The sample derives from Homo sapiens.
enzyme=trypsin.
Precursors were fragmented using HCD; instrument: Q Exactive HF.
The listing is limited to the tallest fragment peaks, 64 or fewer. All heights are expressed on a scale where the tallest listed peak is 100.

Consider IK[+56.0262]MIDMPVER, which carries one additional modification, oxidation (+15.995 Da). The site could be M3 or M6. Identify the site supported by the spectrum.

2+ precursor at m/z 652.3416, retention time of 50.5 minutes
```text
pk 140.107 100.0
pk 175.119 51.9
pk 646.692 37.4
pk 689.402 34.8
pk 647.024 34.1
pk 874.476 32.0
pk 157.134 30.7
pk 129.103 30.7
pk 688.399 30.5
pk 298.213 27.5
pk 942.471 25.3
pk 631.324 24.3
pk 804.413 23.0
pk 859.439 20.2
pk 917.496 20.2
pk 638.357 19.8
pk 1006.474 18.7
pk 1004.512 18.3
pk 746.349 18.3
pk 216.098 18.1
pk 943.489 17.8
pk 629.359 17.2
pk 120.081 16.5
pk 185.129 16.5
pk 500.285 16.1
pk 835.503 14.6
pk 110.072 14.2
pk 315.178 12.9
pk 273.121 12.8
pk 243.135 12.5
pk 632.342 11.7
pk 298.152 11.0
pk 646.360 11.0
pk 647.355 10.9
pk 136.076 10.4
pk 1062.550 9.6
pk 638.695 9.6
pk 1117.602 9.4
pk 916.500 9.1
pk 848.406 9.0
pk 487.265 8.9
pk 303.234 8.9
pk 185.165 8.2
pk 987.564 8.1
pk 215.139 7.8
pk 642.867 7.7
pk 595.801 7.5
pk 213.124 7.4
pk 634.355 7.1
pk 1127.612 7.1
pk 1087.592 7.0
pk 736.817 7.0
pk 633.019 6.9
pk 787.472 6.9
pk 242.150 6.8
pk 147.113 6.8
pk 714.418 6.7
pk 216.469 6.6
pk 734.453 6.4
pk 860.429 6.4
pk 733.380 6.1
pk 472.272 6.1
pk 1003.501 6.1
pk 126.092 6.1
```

For y5+ at 631.324, y6+ at 746.349 and y7+ at 859.439, M3 gives a match and placement on M6 gives none. The site is M3: IK[+56.0262]M[+15.9949]IDMPVER.

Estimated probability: 90%
What each peak is: y1+ (175.12) | y4+ (500.29) | y5+ (631.32) | y6+ (746.35) | y7+ (859.44) | y8+ (1006.47) | y9++ (595.80) | b2+ (298.21) | b6+ (804.41) | y8-CH4SO+ (942.47)